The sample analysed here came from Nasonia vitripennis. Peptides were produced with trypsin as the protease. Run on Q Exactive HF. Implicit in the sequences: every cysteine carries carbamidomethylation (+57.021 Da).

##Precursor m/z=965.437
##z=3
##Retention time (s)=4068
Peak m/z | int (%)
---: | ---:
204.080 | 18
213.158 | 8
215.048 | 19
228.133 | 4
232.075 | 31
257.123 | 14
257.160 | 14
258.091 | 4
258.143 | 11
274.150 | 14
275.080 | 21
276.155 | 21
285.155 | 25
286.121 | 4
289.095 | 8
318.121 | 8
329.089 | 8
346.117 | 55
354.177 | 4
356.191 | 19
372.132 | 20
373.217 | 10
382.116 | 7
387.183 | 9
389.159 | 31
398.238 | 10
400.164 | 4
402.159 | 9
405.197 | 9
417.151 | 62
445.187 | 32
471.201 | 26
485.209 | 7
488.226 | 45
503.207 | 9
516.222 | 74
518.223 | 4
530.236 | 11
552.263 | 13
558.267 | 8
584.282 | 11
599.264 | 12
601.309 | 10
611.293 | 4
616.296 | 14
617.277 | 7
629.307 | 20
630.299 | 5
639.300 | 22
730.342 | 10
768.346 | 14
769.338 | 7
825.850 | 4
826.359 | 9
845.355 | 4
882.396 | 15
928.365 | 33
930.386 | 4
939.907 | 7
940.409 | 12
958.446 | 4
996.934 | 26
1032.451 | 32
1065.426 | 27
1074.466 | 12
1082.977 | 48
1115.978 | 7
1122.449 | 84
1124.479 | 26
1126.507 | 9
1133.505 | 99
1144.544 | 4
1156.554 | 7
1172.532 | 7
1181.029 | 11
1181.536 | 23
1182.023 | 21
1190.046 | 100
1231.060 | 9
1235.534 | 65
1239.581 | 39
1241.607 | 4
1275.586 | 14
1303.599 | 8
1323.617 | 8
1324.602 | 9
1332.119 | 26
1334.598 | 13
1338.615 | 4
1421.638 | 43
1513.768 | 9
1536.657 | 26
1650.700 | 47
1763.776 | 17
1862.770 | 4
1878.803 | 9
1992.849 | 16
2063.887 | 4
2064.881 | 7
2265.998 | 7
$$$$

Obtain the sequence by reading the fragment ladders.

The neutral mass is 2893.289 Da for the 3+ precursor at m/z 965.437.

y series read C-terminus first; origin at water plus a proton (19.018):
y2 276.155: +257.137 = a gap (could be E + K, or R + T, in either order)
y3 405.197: +129.042 = E
y4 552.263: +147.066 = F
y5 639.300: +87.037 = S
y6 768.346: +129.046 = E
y7 928.365: +160.019 = C(+57.02)
y8 1065.426: +137.061 = H
y9 1122.449: +57.023 = G
y10 1235.534: +113.085 = L/I
y11 1334.598: +99.064 = V
y12 1421.638: +87.040 = S
y13 1536.657: +115.019 = D
y14 1650.700: +114.043 = N
y15 1763.776: +113.076 = L/I
y16 1878.803: +115.027 = D
y17 1992.849: +114.046 = N
y18 2063.887: +71.038 = A
y20 2265.998: +202.111 = a mass that would fit T + T
Interval from the last y ion to the full peptide (MH+): 628.30 = residues not identified by this step

b ladder, read from the N-terminal end, beginning with a proton (1.007):
b2 232.075: +231.068 = a gap (could be A + C(+57.02), in either order)
b3 289.095: +57.020 = G
b4 346.117: +57.022 = G
b5 417.151: +71.034 = A
b6 516.222: +99.071 = V
b7 629.307: +113.085 = L/I
b8 730.342: +101.035 = T

The complement of y 2063.887 lies 101.07 from b 730.342: T

Together the steps give [231.068]GGAVLTTANDLNDSVLGHCESFE[257.137], with each open stretch written as its mass. Read L as L or I.

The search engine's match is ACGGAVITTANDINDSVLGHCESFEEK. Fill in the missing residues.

231.068: AC[Carbamidomethyl], 231.068 by calculation
257.137: EK, 257.138 by calculation
Its calculated mass is 2893.286 Da, and the precursor gives 2893.289.

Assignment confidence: very strong
Assigned peaks: 276.155 -> y2, 405.197 -> y3, 552.263 -> y4, 639.300 -> y5, 768.346 -> y6, 928.365 -> y7, 1065.426 -> y8, 1122.449 -> y9, 1235.534 -> y10, 1334.598 -> y11, 1421.638 -> y12, 1536.657 -> y13, 1650.700 -> y14, 825.850 -> y14++, 1763.776 -> y15, 882.396 -> y15++, 1878.803 -> y16, 939.907 -> y16++, 1992.849 -> y17, 996.934 -> y17++, 2063.887 -> y18, 1032.451 -> y18++, 1082.977 -> y19++, 2265.998 -> y20, 1133.505 -> y20++, 1190.046 -> y21++, 1239.581 -> y22++, 1303.599 -> y24++, 1332.119 -> y25++, 232.075 -> b2, 289.095 -> b3, 346.117 -> b4, 417.151 -> b5, 516.222 -> b6, 629.307 -> b7, 730.342 -> b8, 258.143 -> y2-H2O, 387.183 -> y3-H2O, 1074.466 -> y19-NH3++, 1124.479 -> y20-H2O++, 1181.029 -> y21-H2O++, 1181.536 -> y21-NH3++, 1231.060 -> y22-NH3++, 1323.617 -> y25-NH3++, 611.293 -> b7-H2O, 204.080 -> a2, 318.121 -> a4, 389.159 -> a5, 488.226 -> a6, 601.309 -> a7, 213.158 -> int VI, 228.133 -> int IN, 275.080 -> int CGG, 285.155 -> int GGAV, 402.159 -> int TAND, 940.409 -> y16++ M+1, 2064.881 -> y18 M+1